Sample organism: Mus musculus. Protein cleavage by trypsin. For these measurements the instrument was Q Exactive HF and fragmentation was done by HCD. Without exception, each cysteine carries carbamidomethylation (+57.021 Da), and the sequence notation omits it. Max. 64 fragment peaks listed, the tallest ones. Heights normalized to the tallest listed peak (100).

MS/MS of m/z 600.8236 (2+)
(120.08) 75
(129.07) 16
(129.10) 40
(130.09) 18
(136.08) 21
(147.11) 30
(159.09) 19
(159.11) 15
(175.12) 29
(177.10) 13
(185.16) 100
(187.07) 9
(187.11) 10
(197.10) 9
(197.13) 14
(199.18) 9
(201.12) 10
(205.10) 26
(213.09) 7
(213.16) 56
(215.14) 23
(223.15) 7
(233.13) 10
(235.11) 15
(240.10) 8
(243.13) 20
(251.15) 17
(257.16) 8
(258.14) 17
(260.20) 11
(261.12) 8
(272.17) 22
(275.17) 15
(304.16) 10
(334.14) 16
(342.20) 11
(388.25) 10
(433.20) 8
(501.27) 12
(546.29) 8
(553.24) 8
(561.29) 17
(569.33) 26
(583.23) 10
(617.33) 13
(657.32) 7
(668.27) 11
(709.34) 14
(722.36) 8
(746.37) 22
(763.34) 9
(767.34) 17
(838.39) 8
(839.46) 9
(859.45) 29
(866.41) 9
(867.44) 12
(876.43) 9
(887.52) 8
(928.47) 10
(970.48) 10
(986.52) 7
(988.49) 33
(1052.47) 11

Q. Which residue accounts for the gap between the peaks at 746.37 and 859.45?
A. The step is 113.08; leucine or isoleucine (L/I) has residue mass 113.08 and matches it.

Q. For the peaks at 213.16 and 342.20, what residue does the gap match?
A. Difference 129.04, in line with glutamate (E) (residue mass 129.04).

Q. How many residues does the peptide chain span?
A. 10 residues.

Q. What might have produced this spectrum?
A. VLELENDLQK
Match confidence: very strong, 99%

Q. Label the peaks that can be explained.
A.
147.11 y1
275.17 y2
388.25 y3
617.33 y5
746.37 y6
859.45 y7
988.49 y8
213.16 b2
342.20 b3
129.10 y1-H2O
130.09 y1-NH3
257.16 y2-H2O
258.14 y2-NH3
970.48 y8-H2O
185.16 a2

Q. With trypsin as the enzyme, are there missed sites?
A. None present.

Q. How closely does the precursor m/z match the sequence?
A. The error is -5.9 ppm relative to the theoretical m/z of 600.8272.